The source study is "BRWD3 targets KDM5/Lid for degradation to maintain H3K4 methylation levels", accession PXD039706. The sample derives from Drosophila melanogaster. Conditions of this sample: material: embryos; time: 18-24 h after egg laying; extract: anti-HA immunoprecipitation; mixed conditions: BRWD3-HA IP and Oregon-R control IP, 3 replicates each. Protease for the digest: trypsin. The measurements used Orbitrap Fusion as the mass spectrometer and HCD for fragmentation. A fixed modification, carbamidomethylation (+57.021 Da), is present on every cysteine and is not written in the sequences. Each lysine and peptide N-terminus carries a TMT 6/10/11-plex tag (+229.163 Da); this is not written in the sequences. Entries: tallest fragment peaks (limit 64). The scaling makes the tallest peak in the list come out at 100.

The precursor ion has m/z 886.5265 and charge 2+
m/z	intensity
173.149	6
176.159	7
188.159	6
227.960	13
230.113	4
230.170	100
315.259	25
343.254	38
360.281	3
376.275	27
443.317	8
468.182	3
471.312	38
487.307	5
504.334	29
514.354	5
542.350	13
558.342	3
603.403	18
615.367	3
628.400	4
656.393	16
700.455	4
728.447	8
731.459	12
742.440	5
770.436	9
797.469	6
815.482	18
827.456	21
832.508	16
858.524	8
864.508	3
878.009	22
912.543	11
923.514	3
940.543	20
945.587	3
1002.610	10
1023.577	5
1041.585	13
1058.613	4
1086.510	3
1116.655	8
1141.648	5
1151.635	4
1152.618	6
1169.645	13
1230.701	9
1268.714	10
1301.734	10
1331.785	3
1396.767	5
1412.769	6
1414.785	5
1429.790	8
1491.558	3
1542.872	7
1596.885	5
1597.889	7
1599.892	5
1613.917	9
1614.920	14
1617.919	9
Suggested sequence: LQANNGLTQVQK [near certain]
Mods: only the fixed ones | Chemical formula: C71[13C]8H136N20[15N]2O23 | Mass error: +1.5 ppm | Explained intensity: 80% | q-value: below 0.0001 | Measured neutral mass: 1771.038 Da | Order taken from the database: none
Annotated peaks:
173.149	6	unassigned
176.159	7	unassigned
188.159	6	unassigned
227.960	13	unassigned
230.113	4	internal TQ
230.170	100	cleaved tag
315.259	25	a(1)
343.254	38	b(1)
360.281	3	unassigned
376.275	27	y(1)
443.317	8	a(2)
468.182	3	unassigned
471.312	38	b(2)
487.307	5	y(2)-NH3
504.334	29	y(2)
514.354	5	a(3)
542.350	13	b(3)
558.342	3	unassigned
603.403	18	y(3)
615.367	3	unassigned
628.400	4	a(4)
656.393	16	b(4)
700.455	4	unassigned
728.447	8	unassigned
731.459	12	y(4)
742.440	5	a(5)
770.436	9	b(5)
797.469	6	unassigned
815.482	18	y(5)-NH3
827.456	21	b(6)
832.508	16	y(5)
858.524	8	unassigned
864.508	3	unassigned
878.009	22	prec-NH3(2+)
912.543	11	a(7)
923.514	3	b(7)-NH3
940.543	20	b(7)
945.587	3	y(6)
1002.610	10	y(7)
1023.577	5	b(8)-H2O
1041.585	13	b(8)
1058.613	4	unassigned
1086.510	3	unassigned
1116.655	8	y(8)
1141.648	5	a(9)
1151.635	4	b(9)-H2O
1152.618	6	b(9)-NH3
1169.645	13	b(9)
1230.701	9	y(9)
1268.714	10	b(10)
1301.734	10	y(10)
1331.785	3	unassigned
1396.767	5	b(11)
1412.769	6	y(11)-NH3
1414.785	5	unassigned
1429.790	8	y(11)
1491.558	3	unassigned
1542.872	7	unassigned
1596.885	5	unassigned
1597.889	7	unassigned
1599.892	5	unassigned
1613.917	9	unassigned
1614.920	14	unassigned
1617.919	9	unassigned